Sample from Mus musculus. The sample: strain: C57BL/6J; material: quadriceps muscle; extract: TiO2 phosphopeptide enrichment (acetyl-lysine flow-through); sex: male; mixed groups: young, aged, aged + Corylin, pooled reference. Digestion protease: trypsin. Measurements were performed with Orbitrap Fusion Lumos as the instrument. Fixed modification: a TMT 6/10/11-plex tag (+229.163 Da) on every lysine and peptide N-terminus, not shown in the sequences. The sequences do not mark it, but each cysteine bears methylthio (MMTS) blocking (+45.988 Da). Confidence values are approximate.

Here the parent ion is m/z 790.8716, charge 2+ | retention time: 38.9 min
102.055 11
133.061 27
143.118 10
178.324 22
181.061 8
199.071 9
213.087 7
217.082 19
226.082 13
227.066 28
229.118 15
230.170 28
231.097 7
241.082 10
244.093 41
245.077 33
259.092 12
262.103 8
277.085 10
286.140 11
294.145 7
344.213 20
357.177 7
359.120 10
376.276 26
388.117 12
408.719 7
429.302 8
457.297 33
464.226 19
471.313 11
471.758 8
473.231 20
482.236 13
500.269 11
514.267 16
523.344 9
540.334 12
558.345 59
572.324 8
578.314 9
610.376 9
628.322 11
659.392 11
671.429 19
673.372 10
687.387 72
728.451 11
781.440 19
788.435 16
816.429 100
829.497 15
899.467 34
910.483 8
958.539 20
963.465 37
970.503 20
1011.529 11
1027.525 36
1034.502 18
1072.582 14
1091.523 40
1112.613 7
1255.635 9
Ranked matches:
1. NLTEEM(+15.99)AGLDEN (prob. 99%)
Monoisotopic mass: 1579.7239 Da
Share of listed intensity explained: 63%
Cleavages seen: 10 of 11
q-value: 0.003
Cleavage: one end was not made by the enzyme
Matched peaks:
- y(1), 133.06
- y(2), 262.10
- b(1), 344.21
- b(2), 457.30
- b(3), 558.35
- b(4), 687.39
- b(5), 816.43
- b(6), 963.47
- b(7), 1034.50
- b(8), 1091.52
- y(2)-H2O, 244.09
- y(2)-NH3, 245.08
- y(3)-H2O, 359.12
- b(3)-H2O, 540.33
- b(6)-CH4SO, 899.47
- b(7)-CH4SO, 970.50
- b(8)-CH4SO, 1027.53
- b(10)-CH4SO, 1255.64
- a(2), 429.30
- a(4), 659.39
- a(5), 788.44
- int TE-H2O, 213.09
- int LD, 229.12
- int TE, 231.10
- int EE-H2O, 241.08
- int EE, 259.09
- int EM(+15.99), 277.09
- int GLD, 286.14
- int AGLD, 357.18
- immonium E, 102.06
- intact tag, 230.17